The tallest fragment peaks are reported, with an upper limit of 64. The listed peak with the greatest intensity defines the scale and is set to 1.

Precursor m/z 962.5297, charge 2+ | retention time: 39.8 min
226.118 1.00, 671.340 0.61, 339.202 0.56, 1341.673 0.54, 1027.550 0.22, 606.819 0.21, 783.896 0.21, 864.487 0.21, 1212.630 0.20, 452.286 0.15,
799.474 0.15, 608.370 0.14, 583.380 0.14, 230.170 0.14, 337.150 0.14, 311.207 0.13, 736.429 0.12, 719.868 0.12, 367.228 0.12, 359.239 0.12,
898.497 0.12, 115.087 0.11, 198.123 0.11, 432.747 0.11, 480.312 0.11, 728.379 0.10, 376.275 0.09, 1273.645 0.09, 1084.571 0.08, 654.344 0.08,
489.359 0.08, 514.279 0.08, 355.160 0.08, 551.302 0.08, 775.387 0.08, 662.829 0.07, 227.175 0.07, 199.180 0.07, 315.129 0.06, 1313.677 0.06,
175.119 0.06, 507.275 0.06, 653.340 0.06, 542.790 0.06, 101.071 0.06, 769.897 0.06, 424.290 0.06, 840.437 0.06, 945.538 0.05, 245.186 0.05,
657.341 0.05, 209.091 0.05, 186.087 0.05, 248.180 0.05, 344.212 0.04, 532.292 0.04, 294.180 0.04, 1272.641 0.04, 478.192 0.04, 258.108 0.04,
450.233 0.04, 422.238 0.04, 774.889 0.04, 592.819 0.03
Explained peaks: 245.186 = y2 +IL; 583.380 = y5 +PQI; 367.228 = b1 +(tmt)-H; 480.312 = b2 +L; 608.370 = b3 +Q; 736.429 = b4 +Q; 864.487 = b5 +Q; 1027.550 = b6 +Y; 1084.571 = b7 +G; 542.790 = b7^2; 1212.630 = b8 +Q; 606.819 = b8^2; 1341.673 = b9 +E; 671.340 = b9^2; 719.868 = b10^2 +P; 783.896 = b11^2 +Q; 840.437 = b12^2 +I; 227.175 = y2-H2O; 662.829 = b9-NH3^2; 774.889 = b11-H2O^2; 775.387 = b11-NH3^2; 1313.677 = a9; 186.087 = internal-GQ; 198.123 = internal-PQ-CO; 226.118 = internal-PQ; 258.108 = internal-QE; 315.129 = internal-GQE; 337.150 = internal-QEP-H2O; 339.202 = internal-PQI; 355.160 = internal-QEP; 452.286 = internal-PQII; 478.192 = internal-YGQE; 101.071 = imm. Q; 230.170 = tag ion
Sequence: (tmt)-HLQQQYGQEPQIIL
How sure: confident
Modifications: a TMT 6/10/11-plex tag on the N-terminus; Molecular formula: C84[13C]4H139N22[15N]O25; Calculated mass: 1923.0417 Da; Precursor mass error: +1.6 ppm; Matched intensity: 73%; Protein match: Tyrosine--tRNA ligase (tyrS, A0A6P1ZFN9); Residues: 193-206; Protein's organism: Oceanidesulfovibrio marinus; Order not shown by the fragments: none

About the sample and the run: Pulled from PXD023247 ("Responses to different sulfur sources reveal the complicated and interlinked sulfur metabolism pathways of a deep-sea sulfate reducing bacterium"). The sample under study is from Oceanidesulfovibrio marinus. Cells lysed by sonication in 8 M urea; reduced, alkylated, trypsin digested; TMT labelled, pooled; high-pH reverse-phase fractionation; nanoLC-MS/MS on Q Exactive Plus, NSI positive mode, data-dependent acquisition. Sample conditions: run type: fraction series; strain: CS1; material: cells. Peptides were generated by digestion with trypsin. The peptide ions were fragmented by HCD; the mass spectrometer was Q Exactive Plus.